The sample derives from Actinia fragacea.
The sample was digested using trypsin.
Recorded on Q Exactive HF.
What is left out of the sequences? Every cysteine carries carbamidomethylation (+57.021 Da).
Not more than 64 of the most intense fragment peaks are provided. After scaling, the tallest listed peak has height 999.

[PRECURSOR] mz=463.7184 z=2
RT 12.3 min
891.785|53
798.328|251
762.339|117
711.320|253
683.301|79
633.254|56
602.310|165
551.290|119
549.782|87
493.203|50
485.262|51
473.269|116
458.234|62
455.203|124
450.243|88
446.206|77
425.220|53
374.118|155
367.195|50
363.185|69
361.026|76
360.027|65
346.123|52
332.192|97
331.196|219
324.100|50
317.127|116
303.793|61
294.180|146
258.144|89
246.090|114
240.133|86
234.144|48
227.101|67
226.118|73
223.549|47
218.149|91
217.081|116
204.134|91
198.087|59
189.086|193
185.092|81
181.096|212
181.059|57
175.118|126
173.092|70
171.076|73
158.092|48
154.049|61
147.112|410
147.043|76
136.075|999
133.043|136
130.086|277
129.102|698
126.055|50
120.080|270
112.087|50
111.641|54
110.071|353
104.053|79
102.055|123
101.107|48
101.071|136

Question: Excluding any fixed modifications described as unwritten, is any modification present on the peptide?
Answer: No, nothing to report.

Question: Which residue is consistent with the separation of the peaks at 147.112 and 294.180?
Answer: Measured gap 147.068 versus residue mass 147.068: a match to phenylalanine (F).

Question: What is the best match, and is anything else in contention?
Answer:
  KDEEMFK 95%

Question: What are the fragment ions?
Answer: 147.112 y1, 294.180 y2, 425.220 y3, 683.301 y5, 798.328 y6, 633.254 b5, 317.127 b5^2, 129.102 y1-H2O, 130.086 y1-NH3, 226.118 b2-H2O, 227.101 b2-NH3, 101.107 a1, 455.203 p-NH3^2, 374.118 int. DEE, 102.055 imm E, 104.053 imm M, 120.080 imm F

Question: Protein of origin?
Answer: Barrier-to-autointegration factor-like protein (LOC116294882, A0A6P8HSL3, Actinia tenebrosa), residues 55 to 61.

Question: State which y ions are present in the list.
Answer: y1, y2, y3, y5 and y6.

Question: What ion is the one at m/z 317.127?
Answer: m/z 317.127: b5^2, the first 5 residues (KDEEM), charge 2+.